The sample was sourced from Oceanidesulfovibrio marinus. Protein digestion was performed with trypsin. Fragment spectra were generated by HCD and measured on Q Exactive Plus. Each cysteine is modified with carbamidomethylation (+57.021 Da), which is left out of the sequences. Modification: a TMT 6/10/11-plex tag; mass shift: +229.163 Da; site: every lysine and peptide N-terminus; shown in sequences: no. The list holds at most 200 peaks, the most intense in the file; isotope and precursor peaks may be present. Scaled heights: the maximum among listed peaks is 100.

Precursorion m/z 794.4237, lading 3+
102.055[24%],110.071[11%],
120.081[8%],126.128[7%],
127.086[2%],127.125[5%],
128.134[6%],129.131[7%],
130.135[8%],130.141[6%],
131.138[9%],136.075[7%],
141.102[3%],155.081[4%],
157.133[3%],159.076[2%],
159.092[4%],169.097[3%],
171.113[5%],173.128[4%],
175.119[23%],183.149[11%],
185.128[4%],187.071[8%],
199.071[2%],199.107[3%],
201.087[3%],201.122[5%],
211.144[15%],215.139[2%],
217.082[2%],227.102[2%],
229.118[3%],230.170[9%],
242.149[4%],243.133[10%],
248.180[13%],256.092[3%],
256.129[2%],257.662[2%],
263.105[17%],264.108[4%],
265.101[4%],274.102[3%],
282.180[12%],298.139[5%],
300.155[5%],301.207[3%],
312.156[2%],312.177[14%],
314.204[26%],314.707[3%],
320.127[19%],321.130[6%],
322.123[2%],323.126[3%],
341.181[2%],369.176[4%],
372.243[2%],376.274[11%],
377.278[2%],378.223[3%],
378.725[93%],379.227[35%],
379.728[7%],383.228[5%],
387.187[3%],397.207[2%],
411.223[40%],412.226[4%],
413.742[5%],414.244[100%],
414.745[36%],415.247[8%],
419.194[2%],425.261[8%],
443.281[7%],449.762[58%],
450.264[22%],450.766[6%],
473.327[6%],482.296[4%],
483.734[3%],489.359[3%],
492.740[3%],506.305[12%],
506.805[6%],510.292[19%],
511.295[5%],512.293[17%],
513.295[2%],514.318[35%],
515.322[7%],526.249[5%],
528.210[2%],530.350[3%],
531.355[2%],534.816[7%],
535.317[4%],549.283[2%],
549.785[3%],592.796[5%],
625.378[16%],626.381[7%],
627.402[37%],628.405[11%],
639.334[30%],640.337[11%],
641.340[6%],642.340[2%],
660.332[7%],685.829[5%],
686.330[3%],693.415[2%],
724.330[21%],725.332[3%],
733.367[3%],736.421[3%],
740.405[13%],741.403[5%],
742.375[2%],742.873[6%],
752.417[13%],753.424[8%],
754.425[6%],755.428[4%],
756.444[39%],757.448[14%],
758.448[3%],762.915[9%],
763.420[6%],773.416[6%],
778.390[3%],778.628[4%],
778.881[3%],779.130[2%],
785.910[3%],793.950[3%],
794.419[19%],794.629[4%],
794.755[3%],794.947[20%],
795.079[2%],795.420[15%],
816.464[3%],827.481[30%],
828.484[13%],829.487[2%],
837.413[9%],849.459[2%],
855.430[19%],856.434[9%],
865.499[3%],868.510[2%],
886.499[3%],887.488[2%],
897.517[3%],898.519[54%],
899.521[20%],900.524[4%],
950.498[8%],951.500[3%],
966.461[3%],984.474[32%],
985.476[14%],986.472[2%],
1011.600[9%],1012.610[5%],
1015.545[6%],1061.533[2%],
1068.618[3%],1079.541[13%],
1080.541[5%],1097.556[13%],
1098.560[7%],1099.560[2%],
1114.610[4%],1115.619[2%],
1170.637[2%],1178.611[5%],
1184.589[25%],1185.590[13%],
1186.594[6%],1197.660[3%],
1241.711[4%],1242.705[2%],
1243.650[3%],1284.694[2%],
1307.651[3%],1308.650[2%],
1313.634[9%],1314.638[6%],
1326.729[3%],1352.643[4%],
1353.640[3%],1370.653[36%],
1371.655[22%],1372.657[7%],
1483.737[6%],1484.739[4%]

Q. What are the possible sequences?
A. AAAALEAALGESLEDDLSLHR (0.99)

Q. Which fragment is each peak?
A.
m/z 102.055: imm(E)
m/z 110.071: imm(H)
m/z 126.128: reporter ion
m/z 127.125: reporter ion
m/z 128.134: reporter ion
m/z 129.131: reporter ion
m/z 130.135: reporter ion
m/z 130.141: reporter ion
m/z 131.138: reporter ion
m/z 175.119: y1
m/z 230.170: cleaved tag
m/z 242.149: int(ALG)
m/z 256.092: int(GES-H2O)
m/z 274.102: int(GES)
m/z 300.155: int(LGE)
m/z 301.207: b1
m/z 312.177: y2
m/z 314.204: int(LSL)
m/z 372.243: b2
m/z 387.187: int(LGES)
m/z 425.261: y3
m/z 443.281: b3
m/z 483.734: y8-H2O²⁺
m/z 492.740: y8²⁺
m/z 512.293: y4
m/z 513.295: y4+i
m/z 514.318: b4
m/z 515.322: b4+i
m/z 549.283: y9²⁺
m/z 549.785: y9²⁺+i
m/z 592.796: y10²⁺
m/z 625.378: y5
m/z 626.381: y5+i
m/z 627.402: b5
m/z 628.405: b5+i
m/z 685.829: y12²⁺
m/z 686.330: y12²⁺+i
m/z 733.367: y13-H2O²⁺
m/z 740.405: y6
m/z 741.403: y6+i
m/z 742.375: y13²⁺
m/z 756.444: b6
m/z 757.448: b6+i
m/z 758.448: b6+2i
m/z 794.419: precursor³⁺
m/z 794.755: precursor³⁺+i
m/z 827.481: b7
m/z 828.484: b7+i
m/z 829.487: b7+2i
m/z 837.413: y7-H2O
m/z 855.430: y7
m/z 856.434: y7+i
m/z 898.519: b8
m/z 899.521: b8+i
m/z 900.524: b8+2i
m/z 966.461: y8-H2O
m/z 984.474: y8
m/z 985.476: y8+i
m/z 986.472: y8+2i
m/z 1011.600: b9
m/z 1012.610: b9+i
m/z 1068.618: b10
m/z 1079.541: y9-H2O
m/z 1080.541: y9-H2O+i
m/z 1097.556: y9
m/z 1098.560: y9+i
m/z 1099.560: y9+2i
m/z 1184.589: y10
m/z 1185.590: y10+i
m/z 1186.594: y10+2i
m/z 1197.660: b11
m/z 1284.694: b12
m/z 1313.634: y11
m/z 1314.638: y11+i
m/z 1352.643: y12-H2O
m/z 1353.640: y12-H2O+i
m/z 1370.653: y12
m/z 1371.655: y12+i
m/z 1372.657: y12+2i
m/z 1483.737: y13
m/z 1484.739: y13+i

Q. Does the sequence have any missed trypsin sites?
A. No missed sites.

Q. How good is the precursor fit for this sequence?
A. Error +2.3 ppm vs. calculated m/z 794.4218.

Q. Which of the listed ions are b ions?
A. b1, b2, b3, b4, b5, b6, b7, b8, b9, b10, b11 and b12.

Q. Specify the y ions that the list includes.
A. y1, y2, y3, y4, y5, y6, y7, y8, y9, y10, y11, y12 and y13.